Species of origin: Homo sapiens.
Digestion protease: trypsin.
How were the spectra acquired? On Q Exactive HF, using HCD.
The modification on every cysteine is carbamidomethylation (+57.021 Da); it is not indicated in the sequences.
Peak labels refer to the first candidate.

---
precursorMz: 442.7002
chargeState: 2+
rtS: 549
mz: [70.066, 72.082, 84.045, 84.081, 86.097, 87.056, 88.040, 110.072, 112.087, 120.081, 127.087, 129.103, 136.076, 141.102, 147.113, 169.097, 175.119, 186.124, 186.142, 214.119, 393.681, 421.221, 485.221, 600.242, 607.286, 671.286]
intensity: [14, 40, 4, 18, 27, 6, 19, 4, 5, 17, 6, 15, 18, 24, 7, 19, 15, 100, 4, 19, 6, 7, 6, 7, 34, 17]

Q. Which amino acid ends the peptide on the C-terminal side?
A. R = arginine.

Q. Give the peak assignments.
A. a2 (186.12); V immonium (72.08); y5-CH4SO (607.29); b2 (214.12); D immonium (88.04); Y immonium (136.08); y5 (671.29); y1 (175.12); y3-CH4SO (421.22); y4 (600.24); a1 (87.06); y3 (485.22); R-NH3 immonium (112.09)

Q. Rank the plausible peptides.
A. NVADYM(ox)R (0.98)

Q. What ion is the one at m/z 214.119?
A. m/z 214.119 is due to b2, that is, the first 2 residues (NV), charge 1+.

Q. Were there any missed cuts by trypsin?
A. No site was missed.